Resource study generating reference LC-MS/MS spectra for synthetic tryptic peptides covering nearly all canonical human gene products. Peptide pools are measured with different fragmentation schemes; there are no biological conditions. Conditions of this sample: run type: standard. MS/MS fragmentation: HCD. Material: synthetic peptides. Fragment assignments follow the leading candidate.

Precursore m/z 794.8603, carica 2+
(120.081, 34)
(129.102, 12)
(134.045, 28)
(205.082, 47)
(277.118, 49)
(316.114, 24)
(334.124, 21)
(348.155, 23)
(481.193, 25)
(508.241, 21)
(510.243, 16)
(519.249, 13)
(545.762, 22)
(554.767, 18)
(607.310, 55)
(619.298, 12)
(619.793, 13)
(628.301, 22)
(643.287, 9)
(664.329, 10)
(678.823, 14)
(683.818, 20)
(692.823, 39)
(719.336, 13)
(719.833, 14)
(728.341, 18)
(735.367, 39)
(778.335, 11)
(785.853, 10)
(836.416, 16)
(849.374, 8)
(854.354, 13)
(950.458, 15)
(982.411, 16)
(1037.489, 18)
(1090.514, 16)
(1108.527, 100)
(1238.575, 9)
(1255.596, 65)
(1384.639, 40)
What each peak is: {"134.045": "y1 +D", "205.082": "y2 +A", "334.124": "y3 +E", "481.193": "y4 +F", "854.354": "y8", "982.411": "y10 +GA", "508.241": "b4", "607.310": "b5 +V", "664.329": "b6 +G", "735.367": "b7 +A", "836.416": "b8 +T", "950.458": "b9 +N", "1037.489": "b10 +S", "519.249": "b10(2+)", "1108.527": "b11 +A", "554.767": "b11(2+)", "1255.596": "b12 +F", "628.301": "b12(2+)", "1384.639": "b13 +E", "692.823": "b13(2+)", "728.341": "b14(2+) +A", "316.114": "y3-18", "510.243": "b10-18(2+)", "1090.514": "b11-18", "545.762": "b11-18(2+)", "1238.575": "b12-17", "619.298": "b12-18(2+)", "619.793": "b12-17(2+)", "683.818": "b13-18(2+)", "719.336": "b14-18(2+)", "719.833": "b14-17(2+)", "785.853": "p-18(2+)", "277.118": "internal FE", "348.155": "internal AFE", "120.081": "imm. F"}
Top candidate: KSEYVGATNSAFEAD (high)
Modifications: none; Share of listed intensity explained: 94%; Precursor neutral mass: 1587.706 Da